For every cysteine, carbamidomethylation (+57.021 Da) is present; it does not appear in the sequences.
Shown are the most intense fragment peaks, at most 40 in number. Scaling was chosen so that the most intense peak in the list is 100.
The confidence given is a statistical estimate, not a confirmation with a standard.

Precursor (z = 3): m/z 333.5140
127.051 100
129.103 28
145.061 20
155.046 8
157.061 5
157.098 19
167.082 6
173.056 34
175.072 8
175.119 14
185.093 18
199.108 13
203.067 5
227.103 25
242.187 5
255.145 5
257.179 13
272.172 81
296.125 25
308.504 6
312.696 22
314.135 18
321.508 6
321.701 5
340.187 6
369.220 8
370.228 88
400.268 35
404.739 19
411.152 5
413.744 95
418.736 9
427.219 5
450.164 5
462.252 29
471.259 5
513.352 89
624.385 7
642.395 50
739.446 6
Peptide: GDSPELKPR [0.99]
Explained intensity: 82%
Bonds covered: 8 of 8
Residues the ladder does not order: none
Peak identities: 175.119 [y(1)], 272.172 [y(2)], 400.268 [y(3)], 513.352 [y(4)], 257.179 [y(4)(2+)], 642.395 [y(5)], 321.701 [y(5)(2+)], 739.446 [y(6)], 370.228 [y(6)(2+)], 413.744 [y(7)(2+)], 471.259 [y(8)(2+)], 173.056 [b(2)], 255.145 [y(2)-NH3], 624.385 [y(5)-H2O], 312.696 [y(5)-H2O(2+)], 404.739 [y(7)-H2O(2+)], 462.252 [y(8)-H2O(2+)], 155.046 [b(2)-H2O], 145.061 [a(2)], 157.098 [internal SP-CO], 167.082 [internal SP-H2O], 175.072 [internal DS-CO], 185.093 [internal SP], 199.108 [internal PE-CO], 203.067 [internal DS], 227.103 [internal PE], 242.187 [internal LK], 296.125 [internal SPE-H2O], 314.135 [internal SPE], 340.187 [internal PEL], 427.219 [internal SPEL]

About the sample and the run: Species sampled: Homo sapiens. Proteins were digested with trypsin. Peptides were fragmented with HCD.